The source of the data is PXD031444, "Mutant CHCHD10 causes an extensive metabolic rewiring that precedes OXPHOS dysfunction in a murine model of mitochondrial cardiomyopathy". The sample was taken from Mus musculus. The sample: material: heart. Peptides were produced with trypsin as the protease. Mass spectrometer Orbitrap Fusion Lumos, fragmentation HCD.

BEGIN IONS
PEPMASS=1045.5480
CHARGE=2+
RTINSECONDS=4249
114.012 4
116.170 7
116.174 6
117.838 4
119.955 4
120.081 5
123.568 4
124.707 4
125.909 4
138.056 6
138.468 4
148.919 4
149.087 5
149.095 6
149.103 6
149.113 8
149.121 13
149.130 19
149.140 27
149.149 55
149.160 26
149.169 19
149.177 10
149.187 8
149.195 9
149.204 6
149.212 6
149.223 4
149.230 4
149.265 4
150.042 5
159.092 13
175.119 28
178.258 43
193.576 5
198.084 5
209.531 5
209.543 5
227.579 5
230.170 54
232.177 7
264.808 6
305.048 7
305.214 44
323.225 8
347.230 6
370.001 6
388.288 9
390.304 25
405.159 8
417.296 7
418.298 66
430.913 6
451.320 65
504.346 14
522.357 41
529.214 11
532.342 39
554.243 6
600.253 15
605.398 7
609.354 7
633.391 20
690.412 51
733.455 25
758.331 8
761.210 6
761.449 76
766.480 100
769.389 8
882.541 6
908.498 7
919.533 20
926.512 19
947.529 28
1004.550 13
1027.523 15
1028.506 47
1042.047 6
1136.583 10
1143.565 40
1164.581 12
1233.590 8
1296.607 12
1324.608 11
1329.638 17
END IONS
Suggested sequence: (+304.21)-LNTGAWGC(+57.02)C(+57.02)PFAK(+304.21) [very strong, 99%]
Modified residues: a TMTpro tag on the N-terminus, carbamidomethylation on C8, carbamidomethylation on C9 and a TMTpro tag on K13 | Matched intensity: 54% | Backbone bonds with an ion: 11 of 12 | Measured neutral mass: 2089.081 Da | Order not shown by the fragments: P10-F11
Peak annotations: 766.480 y4, 761.449 b5, 418.298 b1, 451.320 y1, 690.412 b4, 305.214 tag ion, 522.357 y2, 1143.565 y7, 532.342 b2, 947.529 b6, 733.455 a5, 390.304 a1, 919.533 a6, 633.391 b3, 926.512 y5, 1329.638 y8, 504.346 a2, 159.092 Imm-W, 1004.550 b7, 1164.581 b8, 1324.608 b9, 1136.583 a8, 405.159 int. C(+57.02)PF, 605.398 a3, 120.081 Imm-F